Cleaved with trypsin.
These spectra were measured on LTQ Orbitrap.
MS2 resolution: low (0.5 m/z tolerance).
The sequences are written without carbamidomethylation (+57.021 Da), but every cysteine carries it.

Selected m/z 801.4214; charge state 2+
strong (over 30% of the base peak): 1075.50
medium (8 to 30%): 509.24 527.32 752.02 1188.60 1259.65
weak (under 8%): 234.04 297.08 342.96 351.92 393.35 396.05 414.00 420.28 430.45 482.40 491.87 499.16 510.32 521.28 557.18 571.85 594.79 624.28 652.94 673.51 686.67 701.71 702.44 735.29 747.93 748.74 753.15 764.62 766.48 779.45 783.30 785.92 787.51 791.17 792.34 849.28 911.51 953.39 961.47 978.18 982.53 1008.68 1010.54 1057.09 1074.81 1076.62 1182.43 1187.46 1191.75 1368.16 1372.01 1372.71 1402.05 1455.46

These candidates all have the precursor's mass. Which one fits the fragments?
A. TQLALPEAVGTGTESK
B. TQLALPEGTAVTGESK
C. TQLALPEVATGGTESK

Option B. Tally of matched b and y ions: 16 for A, 21 for B and 16 for C.

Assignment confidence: 99%
Assignments:
234.04  y2
396.05  b4-18
509.24  b5-18
521.28  y5
527.32  b5
849.28  y9
982.53  b10
1075.50  y11
1076.62  y11 isotope
1188.60  y12
1259.65  y13
1372.71  y14